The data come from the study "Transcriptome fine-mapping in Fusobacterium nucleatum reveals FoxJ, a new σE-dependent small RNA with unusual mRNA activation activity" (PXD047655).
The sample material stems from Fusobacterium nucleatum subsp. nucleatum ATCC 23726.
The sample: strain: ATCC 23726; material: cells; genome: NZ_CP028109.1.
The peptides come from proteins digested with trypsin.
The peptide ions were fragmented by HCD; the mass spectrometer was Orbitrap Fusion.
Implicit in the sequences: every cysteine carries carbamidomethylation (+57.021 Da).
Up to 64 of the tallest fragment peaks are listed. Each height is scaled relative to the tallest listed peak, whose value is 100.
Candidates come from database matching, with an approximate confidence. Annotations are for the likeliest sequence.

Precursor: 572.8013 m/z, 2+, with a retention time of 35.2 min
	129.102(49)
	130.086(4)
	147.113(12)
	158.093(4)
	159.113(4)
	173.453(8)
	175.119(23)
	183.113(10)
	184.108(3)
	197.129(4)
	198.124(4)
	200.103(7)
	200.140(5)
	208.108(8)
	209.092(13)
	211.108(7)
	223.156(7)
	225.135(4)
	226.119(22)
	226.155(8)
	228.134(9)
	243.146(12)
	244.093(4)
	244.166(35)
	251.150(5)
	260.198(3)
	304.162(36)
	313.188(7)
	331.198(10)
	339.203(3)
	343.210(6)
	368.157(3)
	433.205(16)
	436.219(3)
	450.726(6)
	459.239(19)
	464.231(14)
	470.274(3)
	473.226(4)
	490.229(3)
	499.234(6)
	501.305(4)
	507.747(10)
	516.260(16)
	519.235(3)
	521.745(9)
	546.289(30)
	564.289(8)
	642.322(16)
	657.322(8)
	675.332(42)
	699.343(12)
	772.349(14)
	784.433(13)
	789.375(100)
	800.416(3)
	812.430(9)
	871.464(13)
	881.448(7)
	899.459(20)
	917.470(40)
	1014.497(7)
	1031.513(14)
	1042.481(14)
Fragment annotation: y1 +R (175.12); y2 +E (304.16); y3 +E (433.21); y4 +I (546.29); y5 +E (675.33); y6 +N (789.38); y7 +K (917.47); y7++ (459.24); y8 +N (1031.51); y8++ (516.26); b2 +IN (228.13); b4 +KN (470.27); y1-NH3 (158.09); y5-H2O (657.32); y6-NH3 (772.35); y7-H2O (899.46); y7-NH3++ (450.73); y8-NH3++ (507.75); b2-NH3 (211.11); b3-NH3 (339.20); a2 (200.14); prec-NH3++ (564.29); internal-NK (243.15); internal-NE (244.09)
Sequence: INKNEIEER - very high
Mods: none
Matched intensity: 54%
Protein match: ABC transporter, ATP-binding protein (HMPREF0397_0119, D5RA84)
Position in protein: 109-117
Order not fixed by the main ion series: none